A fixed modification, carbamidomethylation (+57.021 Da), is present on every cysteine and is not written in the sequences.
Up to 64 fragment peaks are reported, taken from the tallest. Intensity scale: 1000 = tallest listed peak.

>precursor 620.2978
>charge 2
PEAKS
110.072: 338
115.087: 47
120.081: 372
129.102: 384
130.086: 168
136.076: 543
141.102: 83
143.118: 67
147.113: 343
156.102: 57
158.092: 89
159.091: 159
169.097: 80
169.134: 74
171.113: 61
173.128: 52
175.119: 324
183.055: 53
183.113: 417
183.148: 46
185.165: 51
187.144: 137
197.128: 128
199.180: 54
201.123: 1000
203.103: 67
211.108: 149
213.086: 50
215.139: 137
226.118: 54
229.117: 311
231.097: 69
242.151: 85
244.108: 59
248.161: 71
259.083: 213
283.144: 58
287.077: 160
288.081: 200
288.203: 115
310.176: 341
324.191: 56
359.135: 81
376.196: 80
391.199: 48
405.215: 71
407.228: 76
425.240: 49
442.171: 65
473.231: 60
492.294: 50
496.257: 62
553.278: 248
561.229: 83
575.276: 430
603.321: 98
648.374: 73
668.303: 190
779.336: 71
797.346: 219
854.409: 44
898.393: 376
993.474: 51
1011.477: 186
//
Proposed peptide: EVLTEDGWYK, probability 50%; EVITEDGWYK, probability 50%
These differ only by I and L, which have the same mass.
Neutral mass: 1238.581 Da
What each peak is (best match): y1-H2O 129.102 | y1-NH3 130.086 | immonium Y 136.076 | y1 147.113 | immonium W 159.091 | int. LT-CO 187.144 | int. LT-H2O 197.128 | a2 201.123 | int. TE-CO 203.103 | b2-H2O 211.108 | int. TE-H2O 213.086 | int. LT 215.139 | b2 229.117 | int. TE 231.097 | int. GW 244.108 | y2 310.176 | b3-H2O 324.191 | int. DGW 359.135 | b4-H2O 425.240 | y3 496.257 | y4 553.278 | y5 668.303 | y6-H2O 779.336 | y6 797.346 | y7 898.393 | y8-H2O 993.474 | y8 1011.477

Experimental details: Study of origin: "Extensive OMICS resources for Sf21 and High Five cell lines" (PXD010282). The study's record names Spodoptera frugiperda and Trichoplusia ni. Sample details: strain: Sf21; material: cells; extract: tryptic peptides, high pH reversed-phase prefractionated; method: MaxQuant Andromeda peak list, HCD FTMS. The protein sample was treated with trypsin for digestion. The peak lists were processed by MaxQuant, which moves fragments of known charge to their 1+ m/z.